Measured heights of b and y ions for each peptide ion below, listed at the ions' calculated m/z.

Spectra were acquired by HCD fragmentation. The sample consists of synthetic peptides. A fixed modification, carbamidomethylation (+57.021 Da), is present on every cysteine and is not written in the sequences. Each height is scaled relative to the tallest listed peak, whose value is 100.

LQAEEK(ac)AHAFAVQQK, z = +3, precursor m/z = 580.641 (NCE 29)
147.113  4 [y1]; 242.150  20 [b2]; 275.171  6 [y2]; 313.187  3 [b3]; 403.230  3 [y3];
464.754  3 [y8 2+]; 502.298  2 [y4]; 571.272  2 [b5]; 573.336  4 [y5]; 585.325  8 [y10 2+];
649.846  11 [y11 2+]; 714.367  17 [y12 2+]; 720.404  7 [y6]; 741.378  5 [b6]; 749.886  100 [y13 2+];
791.441  7 [y7]; 797.405  1 [b14 2+]; 813.915  6 [y14 2+]; 928.500  7 [y8]; 999.537  6 [y9]

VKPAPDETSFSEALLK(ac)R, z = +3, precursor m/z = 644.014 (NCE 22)
175.119  20 [y1]; 228.171  28 [b2]; 229.658  3 [y3 2+]; 286.200  13 [y4 2+]; 321.719  10 [y5 2+];
345.224  45 [y2]; 386.240  7 [y6 2+]; 396.261  5 [b4]; 419.719  4 [b8 2+]; 429.756  19 [y7 2+];
458.309  100 [y3]; 463.235  5 [b9 2+]; 503.290  13 [y8 2+]; 536.769  10 [b10 2+]; 546.806  3 [y9 2+];
571.393  84 [y4]; 580.285  14 [b11 2+]; 597.330  3 [y10 2+]; 642.430  81 [y5]; 644.806  52 [b12 2+];
680.325  67 [b13 2+]; 719.365  1 [y12 2+]; 736.867  30 [b14 2+]; 737.383  25 [b7]; 767.891  15 [y13 2+];
771.472  38 [y6]; 793.409  10 [b15 2+]; 838.430  6 [b8]; 851.936  60 [y15 2+]; 858.504  55 [y7];
878.462  8 [b16 2+]; 925.463  18 [b9]; 1005.573  10 [y8]; 1072.531  22 [b10]; 1092.605  4 [y9];
1159.563  8 [b11]; 1288.606  6 [b12]; 1359.643  8 [b13]

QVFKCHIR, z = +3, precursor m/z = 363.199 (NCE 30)
175.119  58 [y1]; 213.135  16 [y3 2+]; 228.134  2 [b2]; 288.203  45 [y2]; 293.150  18 [y4 2+];
357.197  100 [y5 2+]; 425.262  50 [y3]; 430.732  44 [y6 2+]; 480.266  3 [y7 2+]; 585.293  95 [y4];
713.388  14 [y5]; 860.456  2 [y6]

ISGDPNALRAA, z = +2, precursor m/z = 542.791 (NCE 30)
201.123  31 [b2]; 258.145  3 [b3]; 317.193  6 [y3]; 356.709  38 [y7 2+]; 373.172  24 [b4];
414.222  2 [y8 2+]; 430.277  7 [y4]; 486.249  3 [y10 2+]; 501.314  6 [y5]; 584.267  2 [b6];
615.357  7 [y6]; 655.305  2 [b7]; 712.410  100 [y7]; 827.437  5 [y8]; 884.458  40 [y9];
971.490  56 [y10]

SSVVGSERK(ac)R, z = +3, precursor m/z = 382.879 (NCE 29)
175.071  10 [b2]; 175.119  5 [y1]; 251.166  3 [y3 2+]; 274.140  2 [b3]; 387.714  37 [y6 2+];
437.249  100 [y7 2+]; 486.783  74 [y8 2+]; 530.299  31 [y9 2+]; 717.400  2 [y5]

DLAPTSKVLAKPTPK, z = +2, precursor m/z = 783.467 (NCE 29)
147.113  1 [y1]; 229.118  32 [b2]; 244.166  26 [y2]; 300.155  11 [b3]; 442.266  12 [y4];
570.361  8 [y5]; 633.893  100 [y12 2+]; 641.398  6 [y6]; 669.411  28 [y13 2+]; 725.953  13 [y14 2+];
754.482  9 [y7]; 812.451  3 [b8]; 853.551  14 [y8]; 925.535  6 [b9]; 981.646  6 [y9];
996.572  4 [b10]; 1068.678  2 [y10]; 1124.667  7 [b11]; 1266.778  17 [y12]; 1322.768  6 [b13]

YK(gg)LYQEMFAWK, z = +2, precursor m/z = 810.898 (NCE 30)
147.113  23 [y1]; 333.192  41 [y2]; 404.229  32 [y3]; 406.208  45 [b2]; 519.293  43 [b3];
551.298  29 [y4]; 682.356  26 [b4]; 729.366  21 [y10 2+]; 810.414  4 [b5]; 811.381  75 [y6];
939.439  33 [y7]; 1070.498  10 [b7]; 1102.503  76 [y8]; 1215.587  100 [y9]; 1217.566  24 [b8];
1288.603  9 [b9]

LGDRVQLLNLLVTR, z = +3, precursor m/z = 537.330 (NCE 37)
171.113  3 [b2]; 175.119  31 [y1]; 276.167  18 [y2]; 335.188  16 [b6 2+]; 375.235  71 [y3];
391.730  7 [b7 2+]; 442.241  10 [b4]; 448.272  2 [b8 2+]; 488.319  93 [y4]; 505.293  4 [b9 2+];
541.309  8 [b5]; 561.835  4 [b10 2+]; 601.403  44 [y5]; 662.925  5 [y11 2+]; 669.368  79 [b6];
715.446  100 [y6]; 720.438  5 [y12 2+]; 748.949  27 [y13 2+]; 782.452  69 [b7]; 828.530  16 [y7];
895.536  15 [b8]; 941.614  5 [y8]; 1009.579  25 [b9]; 1122.663  3 [b10]

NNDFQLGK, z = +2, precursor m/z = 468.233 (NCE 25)
147.113  11 [y1]; 204.134  84 [y2]; 229.093  37 [b2]; 317.218  45 [y3]; 344.120  16 [b3];
354.190  1 [y6 2+]; 411.211  10 [y7 2+]; 445.277  26 [y4]; 491.188  5 [b4]; 592.345  64 [y5];
619.247  2 [b5]; 707.372  100 [y6]; 732.331  4 [b6]; 821.415  25 [y7]

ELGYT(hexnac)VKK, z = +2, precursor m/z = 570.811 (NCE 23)
147.113  11 [y1]; 243.134  41 [b2]; 275.208  5 [y2]; 374.276  4 [y3]; 449.748  14 [y6 2+];
506.290  21 [y7 2+]; 678.403  10 [y4]; 841.467  4 [y5]; 898.488  100 [y6]

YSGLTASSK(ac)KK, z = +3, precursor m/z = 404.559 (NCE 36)
147.113  12 [y1]; 251.103  8 [b2]; 266.676  2 [y4 2+]; 275.208  36 [y2]; 308.124  4 [b3];
310.192  15 [y5 2+]; 345.711  16 [y6 2+]; 396.235  24 [y7 2+]; 445.313  23 [y3]; 452.777  3 [y8 2+];
524.803  2 [y10 2+]; 532.345  36 [y4]; 619.377  100 [y5]; 690.414  80 [y6]; 791.462  79 [y7];
904.546  2 [y8]